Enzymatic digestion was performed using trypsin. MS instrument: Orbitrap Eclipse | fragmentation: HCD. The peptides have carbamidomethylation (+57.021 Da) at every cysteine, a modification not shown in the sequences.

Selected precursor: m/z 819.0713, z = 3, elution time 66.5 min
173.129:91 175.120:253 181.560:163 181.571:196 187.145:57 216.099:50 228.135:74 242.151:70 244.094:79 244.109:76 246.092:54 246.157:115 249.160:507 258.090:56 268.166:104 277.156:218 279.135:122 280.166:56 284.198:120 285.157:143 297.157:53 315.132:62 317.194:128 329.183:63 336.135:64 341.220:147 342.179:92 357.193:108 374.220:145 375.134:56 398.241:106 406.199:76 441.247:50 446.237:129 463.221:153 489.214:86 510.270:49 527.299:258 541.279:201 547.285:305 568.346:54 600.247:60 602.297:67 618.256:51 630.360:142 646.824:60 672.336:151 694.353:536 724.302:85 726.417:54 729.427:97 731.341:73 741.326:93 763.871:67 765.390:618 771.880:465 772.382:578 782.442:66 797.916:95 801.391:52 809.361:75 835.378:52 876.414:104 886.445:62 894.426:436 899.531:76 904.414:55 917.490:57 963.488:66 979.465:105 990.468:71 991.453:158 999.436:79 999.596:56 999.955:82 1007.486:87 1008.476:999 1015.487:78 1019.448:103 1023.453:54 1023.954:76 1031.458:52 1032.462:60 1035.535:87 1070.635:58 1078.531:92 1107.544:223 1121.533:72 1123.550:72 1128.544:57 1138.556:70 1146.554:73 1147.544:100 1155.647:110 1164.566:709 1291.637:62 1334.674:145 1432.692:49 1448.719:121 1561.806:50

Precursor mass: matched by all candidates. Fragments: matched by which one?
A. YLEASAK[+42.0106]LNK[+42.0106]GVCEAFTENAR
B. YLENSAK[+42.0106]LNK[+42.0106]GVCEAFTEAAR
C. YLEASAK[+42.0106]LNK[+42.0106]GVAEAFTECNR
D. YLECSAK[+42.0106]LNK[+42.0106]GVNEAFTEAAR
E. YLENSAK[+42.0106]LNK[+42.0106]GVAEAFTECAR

Select D (YLECSAK[+42.0106]LNK[+42.0106]GVNEAFTEAAR).

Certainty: 0.90
Matched peaks: 175.120 y1 | 216.099 internal NE-CO | 228.135 internal LN | 242.151 internal AK[+42.0106] | 244.094 internal NE | 246.157 y2 | 249.160 a2 | 277.156 b2 | 284.198 internal K[+42.0106]L | 285.157 internal NK[+42.0106] | 315.132 internal NEA | 317.194 y3 | 329.183 internal SAK[+42.0106] | 342.179 internal NK[+42.0106]G | 398.241 internal K[+42.0106]LN | 406.199 b3 | 441.247 internal NK[+42.0106]GV | 446.237 y4 | 489.214 internal CSAK[+42.0106] | 547.285 y5 | 568.346 internal K[+42.0106]LNK[+42.0106] | 694.353 y6 | 724.302 b6 | 765.390 y7 | 772.382 b13-H2O 2+ | 894.426 y8 | 990.468 b8-NH3 | 991.453 y9-NH3 | 1007.486 b8 | 1008.476 y9 | 1107.544 y10 | 1121.533 b9 | 1147.544 y11-NH3 | 1164.566 y11 | 1291.637 b10 | 1334.674 y12 | 1448.719 y13 | 1561.806 y14